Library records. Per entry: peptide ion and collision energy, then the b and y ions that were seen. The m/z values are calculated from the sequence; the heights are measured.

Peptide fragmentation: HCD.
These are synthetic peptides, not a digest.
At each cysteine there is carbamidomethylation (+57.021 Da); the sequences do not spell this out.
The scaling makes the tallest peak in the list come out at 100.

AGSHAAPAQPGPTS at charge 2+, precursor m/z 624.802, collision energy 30
<peaks>
[207.098, 2] [y2]
[304.150, 27] [y3]
[361.172, 7] [y4]
[396.193, 6] [b9 2+]
[424.194, 12] [b5]
[444.720, 1] [b10 2+]
[458.225, 100] [y5]
[473.230, 2] [b11 2+]
[495.231, 45] [b6]
[572.281, 1] [b13 2+]
[586.283, 1] [y6]
[592.284, 2] [b7]
[663.321, 8] [b8]
[754.373, 3] [y8]
[791.379, 64] [b9]
[888.432, 1] [b10]
[945.454, 12] [b11]
</peaks>

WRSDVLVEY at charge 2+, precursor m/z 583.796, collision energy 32
<peaks>
[182.081, 47] [y1]
[311.124, 6] [y2]
[343.188, 2] [b2]
[379.203, 3] [b6 2+]
[410.192, 1] [y3]
[545.247, 21] [b4]
[644.315, 39] [b5]
[757.399, 100] [b6]
[856.468, 69] [b7]
[985.510, 36] [b8]
</peaks>

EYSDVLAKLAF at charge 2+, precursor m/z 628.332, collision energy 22
<peaks>
[166.086, 77] [y1]
[237.123, 51] [y2]
[293.113, 28] [b2]
[350.207, 9] [y3]
[380.145, 7] [b3]
[381.250, 2] [y7 2+]
[453.732, 2] [b8 2+]
[478.302, 34] [y4]
[482.279, 4] [y9 2+]
[495.172, 11] [b4]
[510.274, 12] [b9 2+]
[545.793, 23] [b10 2+]
[549.340, 69] [y5]
[563.811, 3] [y10 2+]
[594.241, 24] [b5]
[662.424, 100] [y6]
[707.325, 14] [b6]
[761.492, 23] [y7]
[778.362, 12] [b7]
[876.519, 19] [y8]
[906.457, 9] [b8]
[963.551, 64] [y9]
[1019.541, 33] [b9]
[1090.578, 35] [b10]
</peaks>

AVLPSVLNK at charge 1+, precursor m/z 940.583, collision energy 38
<peaks>
[147.113, 22] [y1]
[171.113, 97] [b2]
[261.156, 100] [y2]
[284.197, 54] [b3]
[374.240, 74] [y3]
[381.250, 8] [b4]
[468.282, 22] [b5]
[473.308, 20] [y4]
[560.340, 17] [y5]
[567.350, 11] [b6]
[657.393, 70] [y6]
[770.477, 10] [y7]
</peaks>

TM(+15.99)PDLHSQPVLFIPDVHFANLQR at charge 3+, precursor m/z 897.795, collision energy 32
<peaks>
[175.119, 9] [y1]
[249.090, 19] [b2]
[303.178, 2] [y2]
[416.262, 2] [y3]
[443.238, 16] [y7 2+]
[461.170, 2] [b4]
[463.705, 6] [b8 2+]
[492.772, 15] [y8 2+]
[512.232, 5] [b9 2+]
[530.305, 5] [y4]
[561.766, 21] [b10 2+]
[574.254, 2] [b5]
[598.812, 37] [y10 2+]
[601.342, 18] [y5]
[618.308, 12] [b11 2+]
[655.354, 6] [y11 2+]
[691.842, 5] [b12 2+]
[711.313, 5] [b6]
[748.410, 29] [y6]
[785.430, 2] [y13 2+]
[798.345, 3] [b7]
[883.491, 4] [y15 2+]
[885.469, 21] [y7]
[926.404, 14] [b8]
[984.537, 16] [y8]
[1023.456, 3] [b9]
[1059.566, 5] [y18 2+]
[1099.564, 9] [y9]
[1122.525, 7] [b10]
[1196.617, 100] [y10]
[1222.148, 2] [y21 2+]
[1235.609, 11] [b11]
[1309.701, 8] [y11]
[1382.677, 8] [b12]
[1456.770, 6] [y12]
[1495.761, 5] [b13]
[1569.854, 3] [y13]
[1765.975, 3] [y15]
</peaks>

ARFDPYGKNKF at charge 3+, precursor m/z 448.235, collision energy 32
<peaks>
[166.086, 17] [y1]
[228.146, 5] [b2]
[245.624, 4] [b4 2+]
[294.181, 5] [y2]
[297.174, 2] [y5 2+]
[375.214, 4] [b3]
[408.224, 5] [y3]
[427.232, 12] [y7 2+]
[490.241, 100] [b4]
[525.262, 2] [b9 2+]
[536.319, 2] [y4]
[587.294, 23] [b5]
[589.309, 1] [b10 2+]
[593.341, 18] [y5]
[750.357, 2] [b6]
[756.404, 9] [y6]
[807.378, 3] [b7]
[935.473, 2] [b8]
</peaks>

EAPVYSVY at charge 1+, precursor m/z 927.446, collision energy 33
<peaks>
[182.081, 16] [y1]
[201.087, 47] [b2]
[281.150, 46] [y2]
[298.140, 100] [b3]
[368.182, 9] [y3]
[397.208, 72] [b4]
[531.245, 14] [y4]
[560.271, 42] [b5]
[647.304, 25] [b6]
[727.366, 32] [y6]
[746.372, 7] [b7]
</peaks>

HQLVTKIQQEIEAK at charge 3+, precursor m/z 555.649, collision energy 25
<peaks>
[147.113, 14] [y1]
[218.150, 75] [y2]
[266.125, 49] [b2]
[347.193, 6] [y3]
[379.209, 8] [b3]
[410.756, 9] [b7 2+]
[423.222, 3] [y7 2+]
[460.277, 6] [y4]
[474.785, 2] [b8 2+]
[478.277, 15] [b4]
[479.764, 7] [y8 2+]
[579.325, 9] [b5]
[589.319, 9] [y5]
[594.335, 20] [y10 2+]
[603.336, 11] [b10 2+]
[643.869, 19] [y11 2+]
[659.878, 13] [b11 2+]
[700.411, 100] [y12 2+]
[707.420, 12] [b6]
[717.378, 15] [y6]
[724.399, 59] [b12 2+]
[759.917, 14] [b13 2+]
[764.441, 69] [y13 2+]
[820.504, 3] [b7]
[845.436, 19] [y7]
[958.520, 11] [y8]
</peaks>

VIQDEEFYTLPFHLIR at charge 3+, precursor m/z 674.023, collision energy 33
<peaks>
[175.119, 11] [y1]
[213.160, 28] [b2]
[269.677, 4] [y4 2+]
[288.203, 7] [y2]
[341.218, 5] [b3]
[343.211, 2] [y5 2+]
[391.737, 31] [y6 2+]
[401.287, 10] [y3]
[448.279, 7] [y7 2+]
[456.245, 2] [b4]
[498.803, 3] [y8 2+]
[538.346, 12] [y4]
[580.335, 8] [y9 2+]
[653.869, 6] [y10 2+]
[685.414, 7] [y5]
[714.330, 2] [b6]
[718.390, 2] [y11 2+]
[782.467, 100] [y6]
[782.912, 3] [y12 2+]
[840.425, 6] [y13 2+]
[861.399, 2] [b7]
[904.454, 6] [y14 2+]
[996.599, 26] [y8]
[1159.662, 17] [y9]
[1306.731, 7] [y10]
[1435.773, 2] [y11]
[1564.816, 1] [y12]
</peaks>

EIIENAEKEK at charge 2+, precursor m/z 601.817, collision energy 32
<peaks>
[147.113, 13] [y1]
[243.134, 86] [b2]
[276.155, 10] [y2]
[356.218, 9] [b3]
[359.690, 3] [y6 2+]
[404.250, 20] [y3]
[424.211, 10] [y7 2+]
[480.753, 62] [y8 2+]
[485.261, 3] [b4]
[533.293, 14] [y4]
[537.295, 12] [y9 2+]
[604.330, 23] [y5]
[670.341, 3] [b6]
[718.373, 59] [y6]
[799.383, 2] [b7]
[847.416, 94] [y7]
[960.500, 100] [y8]
[1056.521, 5] [b9]
[1073.584, 1] [y9]
</peaks>

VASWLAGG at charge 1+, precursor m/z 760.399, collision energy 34
<peaks>
[133.061, 6] [y2]
[171.113, 52] [b2]
[204.098, 20] [y3]
[258.145, 96] [b3]
[317.182, 48] [y4]
[444.224, 84] [b4]
[503.261, 24] [y5]
[557.308, 100] [b5]
[590.293, 8] [y6]
[628.345, 41] [b6]
[685.367, 8] [b7]
</peaks>